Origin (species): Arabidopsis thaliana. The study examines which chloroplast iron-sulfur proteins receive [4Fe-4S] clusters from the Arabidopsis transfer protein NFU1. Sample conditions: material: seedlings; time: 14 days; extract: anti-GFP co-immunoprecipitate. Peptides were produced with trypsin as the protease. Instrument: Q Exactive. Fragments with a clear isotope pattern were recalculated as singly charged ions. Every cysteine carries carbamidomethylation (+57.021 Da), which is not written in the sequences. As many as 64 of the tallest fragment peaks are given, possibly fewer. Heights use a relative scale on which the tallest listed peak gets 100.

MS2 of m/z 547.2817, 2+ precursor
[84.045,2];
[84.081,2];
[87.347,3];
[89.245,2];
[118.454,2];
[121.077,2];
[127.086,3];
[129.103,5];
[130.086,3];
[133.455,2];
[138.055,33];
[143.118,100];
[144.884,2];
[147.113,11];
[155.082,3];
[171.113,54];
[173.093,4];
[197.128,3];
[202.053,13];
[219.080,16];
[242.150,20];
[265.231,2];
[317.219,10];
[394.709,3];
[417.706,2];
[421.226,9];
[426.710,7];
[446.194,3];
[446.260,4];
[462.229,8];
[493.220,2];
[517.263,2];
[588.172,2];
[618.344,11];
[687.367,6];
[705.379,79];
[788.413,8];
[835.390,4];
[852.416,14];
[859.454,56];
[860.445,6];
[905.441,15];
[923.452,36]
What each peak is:
| m/z | ion |
|---|---|
| 84.045 | immonium E-H2O |
| 84.081 | immonium K-NH3 |
| 129.103 | y1-H2O |
| 130.086 | y1-NH3 |
| 143.118 | a2 |
| 147.113 | y1 |
| 155.082 | int AT-H2O |
| 171.113 | b2 |
| 173.093 | int AT |
| 219.080 | int AM(ox) |
| 242.150 | b3 |
| 317.219 | y3 |
| 394.709 | y8-CH4SO²⁺ |
| 417.706 | y8-H2O²⁺ |
| 426.710 | y8²⁺ |
| 446.260 | y4 |
| 462.229 | y9²⁺ |
| 618.344 | y6 |
| 687.367 | y7-H2O |
| 705.379 | y7 |
| 788.413 | y8-CH4SO |
| 835.390 | y8-NH3 |
| 852.416 | y8 |
| 859.454 | y9-CH4SO |
| 905.441 | y9-H2O |
| 923.452 | y9 |
Leading candidate: AVAM(ox)SATEGLK [secure, 99%]
Modified residues: oxidation on M4; Chemical formula: C45H80N12O17S; Theoretical neutral mass: 1092.5485 Da; Precursor error: +0.3 ppm; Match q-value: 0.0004; Organism: Arabidopsis thaliana; Neutral mass: 1092.549 Da; Order not fixed by the main ion series: A1-V2, A6-T7, G9-L10